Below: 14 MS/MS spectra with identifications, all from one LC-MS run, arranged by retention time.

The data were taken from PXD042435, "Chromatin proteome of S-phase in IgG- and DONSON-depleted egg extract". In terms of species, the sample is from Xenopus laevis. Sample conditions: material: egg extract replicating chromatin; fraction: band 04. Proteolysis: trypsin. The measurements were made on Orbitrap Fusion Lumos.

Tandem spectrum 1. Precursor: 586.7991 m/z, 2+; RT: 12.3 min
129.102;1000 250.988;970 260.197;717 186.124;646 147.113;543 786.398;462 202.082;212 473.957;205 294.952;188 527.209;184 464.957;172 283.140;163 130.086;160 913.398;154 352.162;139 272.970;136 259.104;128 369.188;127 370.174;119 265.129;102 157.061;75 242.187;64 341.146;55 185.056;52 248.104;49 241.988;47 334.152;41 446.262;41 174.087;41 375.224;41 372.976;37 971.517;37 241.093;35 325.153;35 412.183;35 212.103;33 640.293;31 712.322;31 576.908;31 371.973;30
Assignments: y1 +K 147.113; y2 +I 260.197; y3 +D 375.224; y4 +A 446.262; y7 +PNE 786.398; y9 +GK 971.517; b2 +SN 202.082; b3 +G 259.104; b9 913.398; y1-H2O 129.102; y1-NH3 130.086; y2-H2O 242.187; b2-NH3 185.056; b3-H2O 241.093; b4-H2O 369.188; b4-NH3 370.174; a2 174.087; int. PNE 341.146; int. PNEA 412.183; int. PNEAD 527.209; int. PNEADI 640.293
Best hit: SNGKPNEADIK - secure
Calculated mass: 1171.5833 Da | Precursor mass error: +0.3 ppm | Explained intensity: 58% | Cleavages seen: 7 of 10 | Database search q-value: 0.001

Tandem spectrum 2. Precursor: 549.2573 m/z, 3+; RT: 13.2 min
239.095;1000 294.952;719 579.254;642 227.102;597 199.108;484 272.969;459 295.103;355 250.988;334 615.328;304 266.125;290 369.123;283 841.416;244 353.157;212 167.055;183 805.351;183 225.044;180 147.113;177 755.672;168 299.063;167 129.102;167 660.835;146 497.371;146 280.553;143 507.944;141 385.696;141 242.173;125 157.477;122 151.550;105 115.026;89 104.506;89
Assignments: y6 615.328; y8 +PE 841.416; b2 +HQ 266.125; b3 +S 353.157; b5 +PE 579.254; b7 +PE 805.351
Best hit: HQSPEPEPETANPGR - probable
Calculated mass: 1644.7492 Da | Precursor mass error: +0.5 ppm | Explained intensity: 22% | Cleavages seen: 5 of 14 | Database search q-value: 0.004

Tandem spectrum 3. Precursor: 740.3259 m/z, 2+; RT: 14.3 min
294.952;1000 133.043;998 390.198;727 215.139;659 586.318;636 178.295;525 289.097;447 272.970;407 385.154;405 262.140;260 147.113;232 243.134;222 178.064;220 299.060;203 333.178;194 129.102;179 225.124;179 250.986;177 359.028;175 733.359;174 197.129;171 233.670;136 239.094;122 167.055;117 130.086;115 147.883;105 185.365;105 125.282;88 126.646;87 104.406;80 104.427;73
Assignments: y1 +K 147.113; y2 +D 262.140; y3 +A 333.178; y4 +G 390.198; y6 +PV 586.318; y7 +M(ox) 733.359; b2 +EL 243.134; y1-H2O 129.102; y1-NH3 130.086; b2-H2O 225.124; b3-H2O 385.154; a2 215.139; int. PV 197.129; int. C(cam)Q 289.097; imm(C(cam)) 133.043
Best hit: ELC(cam)QSEM(ox)PVGADK - secure
Calculated mass: 1478.6381 Da | Precursor mass error: -0.6 ppm | Explained intensity: 61% | Cleavages seen: 7 of 12 | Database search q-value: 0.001

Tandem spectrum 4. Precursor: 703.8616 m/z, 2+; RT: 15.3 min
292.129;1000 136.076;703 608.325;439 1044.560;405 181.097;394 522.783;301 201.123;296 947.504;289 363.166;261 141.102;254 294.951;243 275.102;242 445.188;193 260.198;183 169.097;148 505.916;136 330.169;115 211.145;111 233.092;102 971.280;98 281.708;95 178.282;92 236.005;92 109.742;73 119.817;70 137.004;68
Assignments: y5 608.325; y8 +PIE 947.504; y9 +P 1044.560; y9++ 522.783; b2 +YQ 292.129; b3 +A 363.166; b2-NH3 275.102; int. AP-CO 141.102; int. AP 169.097; int. PI 211.145; imm(Y) 136.076
Best hit: YQAPPIEPAHQR - probable
Calculated mass: 1405.7102 Da | Precursor mass error: -1.1 ppm | Explained intensity: 65% | Cleavages seen: 4 of 11 | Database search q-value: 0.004

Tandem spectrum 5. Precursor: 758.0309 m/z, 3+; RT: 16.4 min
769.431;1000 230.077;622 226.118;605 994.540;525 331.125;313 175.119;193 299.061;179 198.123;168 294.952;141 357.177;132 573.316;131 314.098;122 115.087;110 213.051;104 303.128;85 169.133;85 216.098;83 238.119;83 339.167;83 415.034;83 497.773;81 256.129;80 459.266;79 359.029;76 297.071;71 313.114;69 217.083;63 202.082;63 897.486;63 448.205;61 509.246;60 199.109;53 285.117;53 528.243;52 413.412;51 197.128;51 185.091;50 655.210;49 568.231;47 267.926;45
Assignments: y1 +R 175.119; y4 +NAV 459.266; y5 +N 573.316; y7 +PV 769.431; y8 +Q 897.486; y9 +P 994.540; y9++ 497.773; b2 +ND 230.077; b3 +T 331.125; b2-NH3 213.051; b3-H2O 313.114; b3-NH3 314.098; b6-H2O 568.231; a2 202.082; a3 303.128; int. PV-CO 169.133; int. PS 185.091; int. PV 197.128; int. PQ-CO 198.123; int. TP 199.109; int. TN 216.098; int. DT 217.083; int. PQ 226.118; int. PSA-H2O 238.119; int. PSA 256.129; int. TPSA 357.177
Best hit: NDTPSATSTSTNTPQPVNNAVR - probable
Calculated mass: 2271.0727 Da | Precursor mass error: -0.8 ppm | Explained intensity: 82% | Cleavages seen: 8 of 21 | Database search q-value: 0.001

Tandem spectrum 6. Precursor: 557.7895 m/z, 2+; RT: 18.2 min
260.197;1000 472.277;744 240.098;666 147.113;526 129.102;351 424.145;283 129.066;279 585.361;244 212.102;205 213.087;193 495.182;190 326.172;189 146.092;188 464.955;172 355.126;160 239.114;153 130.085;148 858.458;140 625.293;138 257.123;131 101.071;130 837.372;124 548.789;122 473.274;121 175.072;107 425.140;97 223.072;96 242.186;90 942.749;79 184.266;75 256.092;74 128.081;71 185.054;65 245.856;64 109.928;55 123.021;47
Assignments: y1 +K 147.113; y2 +L 260.197; y4 +PD 472.277; y5 +L 585.361; y8 +DSA 858.458; b2 +QQ 257.123; y1-H2O 129.102; y1-NH3 130.085; y2-H2O 242.186; b2-H2O 239.114; b2-NH3 240.098; b3-NH3 355.126; b6-H2O 625.293; b8-H2O 837.372; a1 101.071; precursor-H2O++ 548.789; int. PD 213.087; int. LPD 326.172
Best hit: QQDSALPDLK - secure
Calculated mass: 1113.5666 Da | Precursor mass error: -1.9 ppm | Explained intensity: 70% | Cleavages seen: 5 of 9 | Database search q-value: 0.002

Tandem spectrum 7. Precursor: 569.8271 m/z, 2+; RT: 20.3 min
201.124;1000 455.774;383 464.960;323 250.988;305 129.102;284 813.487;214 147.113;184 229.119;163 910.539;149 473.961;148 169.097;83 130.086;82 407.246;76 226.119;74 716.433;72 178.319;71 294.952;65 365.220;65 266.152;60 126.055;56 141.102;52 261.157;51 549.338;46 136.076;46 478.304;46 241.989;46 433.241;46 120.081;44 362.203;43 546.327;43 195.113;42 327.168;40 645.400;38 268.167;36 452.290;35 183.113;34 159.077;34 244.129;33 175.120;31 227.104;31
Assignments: y1 +K 147.113; y2 +N 261.157; y3 +T 362.203; y4 +A 433.241; y5 +L 546.327; y6 +V 645.400; y7 +A 716.433; y8 +P 813.487; y8++ 407.246; y9 +P 910.539; y9++ 455.774; b2 +DI 229.119; y1-H2O 129.102; y1-NH3 130.086; y2-NH3 244.129; a2 201.124; int. PA-CO 141.102; int. PA 169.097; int. PP 195.113; int. PPA 266.152; int. PAV 268.167; int. PPAV 365.220; int. PAVLA 452.290; int. PPAVL 478.304; int. PPAVLA 549.338
Best hit: DIPPAVLATNK - secure
Calculated mass: 1137.6394 Da | Precursor mass error: +0.2 ppm | Explained intensity: 71% | Cleavages seen: 9 of 10 | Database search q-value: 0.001

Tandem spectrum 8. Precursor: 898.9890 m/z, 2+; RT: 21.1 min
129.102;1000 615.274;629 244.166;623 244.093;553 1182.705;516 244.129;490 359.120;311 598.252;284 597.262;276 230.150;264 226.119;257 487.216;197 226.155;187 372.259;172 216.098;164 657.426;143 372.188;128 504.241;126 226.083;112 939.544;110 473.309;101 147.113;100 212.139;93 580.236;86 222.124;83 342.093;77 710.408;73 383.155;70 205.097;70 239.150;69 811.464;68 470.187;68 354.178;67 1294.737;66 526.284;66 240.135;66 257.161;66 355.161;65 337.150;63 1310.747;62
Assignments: y1 +K 147.113; y2 +P 244.166; y3 +K 372.259; y4 +T 473.309; y6 +AL 657.426; y11 1182.705; b2 +NE 244.093; b3 +D 359.120; b4 +K 487.216; b5 +Q 615.274; y1-H2O 129.102; y2-H2O 226.155; b2-H2O 226.083; b3-NH3 342.093; b4-NH3 470.187; b5-H2O 597.262; b5-NH3 598.252; a2 216.098; int. TK-H2O 212.139; int. QP 226.119; int. TK 230.150; int. DK 244.129; int. KQ 257.161; int. DKQ 372.188; int. PSILD 526.284
Best hit: NEDKQPSILDALTKPK - secure
Calculated mass: 1795.9680 Da | Precursor mass error: -2.5 ppm | Explained intensity: 86% | Cleavages seen: 9 of 15 | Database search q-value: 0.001

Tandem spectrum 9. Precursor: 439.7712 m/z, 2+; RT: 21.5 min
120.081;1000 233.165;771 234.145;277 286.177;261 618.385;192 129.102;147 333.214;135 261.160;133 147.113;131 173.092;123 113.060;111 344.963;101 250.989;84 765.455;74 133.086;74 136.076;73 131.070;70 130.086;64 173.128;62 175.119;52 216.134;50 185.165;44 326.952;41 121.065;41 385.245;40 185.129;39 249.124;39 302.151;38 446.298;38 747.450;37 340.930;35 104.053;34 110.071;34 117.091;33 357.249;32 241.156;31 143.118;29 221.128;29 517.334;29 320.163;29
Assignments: y1 +K 147.113; y2 +S 234.145; y3 +V 333.214; y4 +L 446.298; y5 +A 517.334; y6 +T 618.385; y7 +F 765.455; b2 +LF 261.160; y1-H2O 129.102; y1-NH3 130.086; y2-H2O 216.134; y7-H2O 747.450; a2 233.165; int. TA 173.092; int. AL 185.129; int. FT-CO 221.128; int. FT 249.124; int. TAL 286.177; int. FTA-H2O 302.151; int. FTA 320.163; int. TALV 385.245; imm(F) 120.081
Best hit: LFTALVSK - secure
Calculated mass: 877.5273 Da | Precursor mass error: +0.6 ppm | Explained intensity: 79% | Cleavages seen: 7 of 7 | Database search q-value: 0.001

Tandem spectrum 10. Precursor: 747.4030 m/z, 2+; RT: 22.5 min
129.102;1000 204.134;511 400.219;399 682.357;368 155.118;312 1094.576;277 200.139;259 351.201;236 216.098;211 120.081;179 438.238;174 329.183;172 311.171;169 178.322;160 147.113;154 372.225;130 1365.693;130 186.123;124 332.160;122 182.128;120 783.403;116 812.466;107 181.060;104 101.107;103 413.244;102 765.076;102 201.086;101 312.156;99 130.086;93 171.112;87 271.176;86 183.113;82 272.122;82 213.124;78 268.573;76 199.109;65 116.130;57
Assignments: y1 +K 147.113; y2 +G 204.134; y3 +F 351.201; y4 +S 438.238; y6 +PF 682.357; y7 +T 783.403; y10 +PTI 1094.576; y13 +AEA 1365.693; b2 +KA 200.139; b3 +E 329.183; b4 +A 400.219; b8 812.466; y1-H2O 129.102; y1-NH3 130.086; y2-H2O 186.123; b2-H2O 182.128; b2-NH3 183.113; b3-H2O 311.171; b3-NH3 312.156; a1 101.107; a4 372.225; int. PT-CO 171.112; int. PT 199.109; int. AE 201.086; int. AEA 272.122; int. PFS 332.160; imm(F) 120.081
Best hit: KAEAPTITPFSFGK - secure
Calculated mass: 1492.7926 Da | Precursor mass error: -0.8 ppm | Explained intensity: 81% | Cleavages seen: 10 of 13 | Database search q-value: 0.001

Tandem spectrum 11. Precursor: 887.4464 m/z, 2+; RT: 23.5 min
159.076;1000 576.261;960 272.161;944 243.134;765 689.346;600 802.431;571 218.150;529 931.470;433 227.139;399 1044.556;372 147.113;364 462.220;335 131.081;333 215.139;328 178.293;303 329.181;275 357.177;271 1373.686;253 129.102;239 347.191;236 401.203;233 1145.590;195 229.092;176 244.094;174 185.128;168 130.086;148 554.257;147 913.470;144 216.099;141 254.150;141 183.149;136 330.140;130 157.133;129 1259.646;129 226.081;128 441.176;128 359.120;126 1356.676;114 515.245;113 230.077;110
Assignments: y1 +K 147.113; y2 +A 218.150; y3 +E 347.191; y4 +D 462.220; y5 +N 576.261; y6 +L 689.346; y7 +L 802.431; y8 +E 931.470; y9 +L 1044.556; y11 +NT 1259.646; y12 +N 1373.686; b2 +SA 159.076; b3 +L 272.161; b4 +E 401.203; b5 +N 515.245; y1-H2O 129.102; y1-NH3 130.086; y3-H2O 329.181; y8-H2O 913.470; b3-H2O 254.150; a2 131.081; int. AL-CO 157.133; int. AL 185.128; int. TL 215.139; int. NT 216.099; int. EN-H2O 226.081; int. NN 229.092; int. ND 230.077; int. LE 243.134; int. EN 244.094; int. NNT 330.140; int. LEN 357.177; int. NDE 359.120
Best hit: SALENNTLELLNDEAK - secure
Calculated mass: 1772.8792 Da | Precursor mass error: -0.5 ppm | Explained intensity: 89% | Cleavages seen: 13 of 15 | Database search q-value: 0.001

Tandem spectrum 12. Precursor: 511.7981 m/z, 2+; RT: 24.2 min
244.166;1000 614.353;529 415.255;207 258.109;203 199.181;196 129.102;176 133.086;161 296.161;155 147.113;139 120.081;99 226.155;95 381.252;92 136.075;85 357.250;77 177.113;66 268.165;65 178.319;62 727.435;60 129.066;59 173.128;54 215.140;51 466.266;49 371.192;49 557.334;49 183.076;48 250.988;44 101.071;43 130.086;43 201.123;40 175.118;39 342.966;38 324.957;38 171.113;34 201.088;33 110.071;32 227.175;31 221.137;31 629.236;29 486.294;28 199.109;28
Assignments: y1 +K 147.113; y2 +P 244.166; y3 +L 357.250; y4 +E 486.294; y5 +A 557.334; y6 +G 614.353; y7 +I 727.435; b2 +(pyro)-QA 183.076; b3 +L 296.161; b5 +IG 466.266; y1-H2O 129.102; y1-NH3 130.086; y2-H2O 226.155; a3 268.165; int. GA 129.066; int. IG 171.113; int. LI-CO 199.181; int. AE 201.088; int. LI 227.175; int. GAE 258.109; int. IGAE 371.192; imm(Q) 101.071
Best hit: (pyro)-QALIGAELPK - secure
Calculated mass: 1021.5808 Da | Precursor mass error: +0.8 ppm | Explained intensity: 73% | Cleavages seen: 8 of 9 | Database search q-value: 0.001

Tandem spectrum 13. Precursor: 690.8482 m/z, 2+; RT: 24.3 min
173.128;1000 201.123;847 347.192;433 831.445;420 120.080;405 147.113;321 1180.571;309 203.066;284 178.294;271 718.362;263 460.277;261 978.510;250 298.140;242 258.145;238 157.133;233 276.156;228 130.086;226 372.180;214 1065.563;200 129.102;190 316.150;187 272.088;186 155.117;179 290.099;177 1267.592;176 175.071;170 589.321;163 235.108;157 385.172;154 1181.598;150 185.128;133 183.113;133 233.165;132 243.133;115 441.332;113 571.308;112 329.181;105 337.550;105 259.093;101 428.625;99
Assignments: y1 +K 147.113; y2 +E 276.156; y3 +A 347.192; y4 +L 460.277; y5 +E 589.321; y6 +E 718.362; y7 +L 831.445; y8 +F 978.510; y10 +DS 1180.571; y11 +S 1267.592; b2 +LS 201.123; b3 +D 316.150; y1-H2O 129.102; y1-NH3 130.086; y2-H2O 258.145; y3-H2O 329.181; y5-H2O 571.308; b2-H2O 183.113; b3-H2O 298.140; b4-H2O 385.172; a2 173.128; int. LA-CO 157.133; int. SD-CO 175.071; int. LA 185.128; int. SD 203.066; int. SF 235.108; int. LE 243.133; int. EE 259.093; int. SDS-H2O 272.088; int. SDS 290.099; imm(F) 120.080
Best hit: LSDSFLEELAEK - secure
Calculated mass: 1379.6820 Da | Precursor mass error: -0.1 ppm | Explained intensity: 85% | Cleavages seen: 11 of 11 | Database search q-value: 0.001

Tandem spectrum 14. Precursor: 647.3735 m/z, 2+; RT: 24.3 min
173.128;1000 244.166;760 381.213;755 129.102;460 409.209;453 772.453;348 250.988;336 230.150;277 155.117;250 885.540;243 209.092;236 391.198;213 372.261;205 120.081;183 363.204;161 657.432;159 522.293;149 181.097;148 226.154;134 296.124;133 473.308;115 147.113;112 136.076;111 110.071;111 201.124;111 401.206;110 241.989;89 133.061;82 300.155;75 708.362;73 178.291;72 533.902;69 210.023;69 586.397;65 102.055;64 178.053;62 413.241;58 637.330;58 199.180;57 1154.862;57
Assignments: y1 +K 147.113; y2 +P 244.166; y3 +K 372.261; y4 +T 473.308; y5 +L 586.397; y6 +A 657.432; y7 +D 772.453; y8 +L 885.540; b2 +(pyro)-QP 209.092; b3 +S 296.124; b4 +I 409.209; b5 +L 522.293; b7 +DA 708.362; y1-H2O 129.102; y2-H2O 226.154; b4-H2O 391.198; a2 181.097; a4 381.213; int. SI-CO 173.128; int. SI 201.124; int. TK 230.150; int. LDA 300.155; int. DALT 401.206; int. ILDA 413.241
Best hit: (pyro)-QPSILDALTKPK - secure
Calculated mass: 1292.7340 Da | Precursor mass error: -1.2 ppm | Explained intensity: 78% | Cleavages seen: 10 of 11 | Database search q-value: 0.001